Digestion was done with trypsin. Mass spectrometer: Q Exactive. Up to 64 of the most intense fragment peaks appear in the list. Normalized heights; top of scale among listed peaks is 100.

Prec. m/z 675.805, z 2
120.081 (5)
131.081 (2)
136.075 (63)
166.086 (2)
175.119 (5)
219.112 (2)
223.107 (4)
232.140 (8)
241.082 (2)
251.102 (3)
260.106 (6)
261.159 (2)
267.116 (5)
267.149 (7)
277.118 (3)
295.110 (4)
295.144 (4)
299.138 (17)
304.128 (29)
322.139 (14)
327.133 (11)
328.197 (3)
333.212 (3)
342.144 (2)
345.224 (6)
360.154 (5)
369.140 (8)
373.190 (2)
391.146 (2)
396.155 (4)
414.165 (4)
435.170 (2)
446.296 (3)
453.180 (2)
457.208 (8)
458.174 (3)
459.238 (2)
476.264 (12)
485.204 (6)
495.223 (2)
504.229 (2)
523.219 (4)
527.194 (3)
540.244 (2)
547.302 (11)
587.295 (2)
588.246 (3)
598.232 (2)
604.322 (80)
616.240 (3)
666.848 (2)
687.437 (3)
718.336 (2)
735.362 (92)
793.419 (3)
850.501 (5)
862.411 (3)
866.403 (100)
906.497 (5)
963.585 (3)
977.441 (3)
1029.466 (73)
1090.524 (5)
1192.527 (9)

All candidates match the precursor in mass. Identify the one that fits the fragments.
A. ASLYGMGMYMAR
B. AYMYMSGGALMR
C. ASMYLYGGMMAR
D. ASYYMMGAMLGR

D, peptide ASYYMMGAMLGR. The counts of b and y ions that match are 2 for A, 3 for B, 3 for C and 13 for D.

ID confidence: secure
Assignments:
| m/z | ion |
|---|---|
| 131.081 | a2 |
| 136.075 | imm(Y) |
| 175.119 | y1 |
| 223.107 | int. SY-28 |
| 232.140 | y2 |
| 251.102 | int. SY |
| 260.106 | int. MGA |
| 267.116 | int. YM-28 |
| 295.110 | int. YM |
| 299.138 | int. YY-28 |
| 304.128 | b3-18 |
| 322.139 | b3 |
| 327.133 | int. YY |
| 328.197 | y3-17 |
| 345.224 | y3 |
| 373.190 | int. GAML |
| 391.146 | int. MMGA |
| 396.155 | int. SYY-18 |
| 414.165 | int. SYY |
| 457.208 | a4 |
| 458.174 | int. YYM |
| 459.238 | y4-17 |
| 476.264 | y4 |
| 485.204 | b4 |
| 547.302 | y5 |
| 587.295 | y6-17 |
| 588.246 | a5 |
| 598.232 | b5-18 |
| 604.322 | y6 |
| 616.240 | b5 |
| 718.336 | y7-17 |
| 735.362 | y7 |
| 866.403 | y8 |
| 1029.466 | y9 |
| 1192.527 | y10 |
Likely co-fragmented peptide: EEQLYQLIVSK (2+, m/z 675.37): y3 333.212, y4 446.296, y6 687.437, y7 850.501, y8 963.585